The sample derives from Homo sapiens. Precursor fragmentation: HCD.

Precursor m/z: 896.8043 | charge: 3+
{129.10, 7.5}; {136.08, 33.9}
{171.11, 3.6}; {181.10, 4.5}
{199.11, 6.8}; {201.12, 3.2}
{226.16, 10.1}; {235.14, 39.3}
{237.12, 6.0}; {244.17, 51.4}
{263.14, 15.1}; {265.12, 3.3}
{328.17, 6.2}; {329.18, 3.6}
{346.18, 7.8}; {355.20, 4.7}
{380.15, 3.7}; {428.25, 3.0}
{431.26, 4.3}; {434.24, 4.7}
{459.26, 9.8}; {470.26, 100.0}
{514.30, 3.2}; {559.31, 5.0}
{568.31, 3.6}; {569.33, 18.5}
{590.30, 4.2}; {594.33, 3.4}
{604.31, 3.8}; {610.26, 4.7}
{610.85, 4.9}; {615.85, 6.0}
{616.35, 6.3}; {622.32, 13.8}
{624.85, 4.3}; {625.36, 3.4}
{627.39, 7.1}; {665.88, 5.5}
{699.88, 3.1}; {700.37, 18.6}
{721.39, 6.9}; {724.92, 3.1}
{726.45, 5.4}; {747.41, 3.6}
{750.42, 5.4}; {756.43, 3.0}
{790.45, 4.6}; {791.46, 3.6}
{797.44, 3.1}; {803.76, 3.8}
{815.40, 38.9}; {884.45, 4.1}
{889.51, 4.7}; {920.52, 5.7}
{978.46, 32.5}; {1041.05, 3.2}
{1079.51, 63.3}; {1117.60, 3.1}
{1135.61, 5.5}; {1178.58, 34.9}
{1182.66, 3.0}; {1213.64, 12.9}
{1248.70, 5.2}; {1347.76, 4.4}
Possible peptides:
1. IDAWELRKGINTLVTYDMVPEPK 90%
Molecular formula: C122H194N30O36S
Calculated mass: 2687.3993 Da
Precursor error: -3.0 ppm
Explained intensity: 63%
Cleavages seen: 9 of 22
From protein: Cytochrome c oxidase subunit 5A, mitochondrial (COX5A, P20674)
Position in protein: 65-87
Measured neutral mass: 2687.391 Da
Stretches of unproven order: I1-I10, N11-L13, P20-E21, P22-K23
Labelled peaks:
- 244.17: y2
- 470.26: y4
- 569.33: y5
- 700.37: y6
- 815.40: y7
- 978.46: y8
- 1079.51: y9
- 1178.58: y10
- 1182.66: b10
- 129.10: y1-H2O
- 226.16: y2-H2O
- 355.20: y3-H2O
- 747.41: b13-NH3++
- 201.12: a2
- 171.11: internal GI
- 237.12: internal TY-CO
- 265.12: internal TY
- 328.17: internal MVP
- 329.18: internal INT
- 380.15: internal TYD
- 428.25: internal NTLV
- 136.08: Y immonium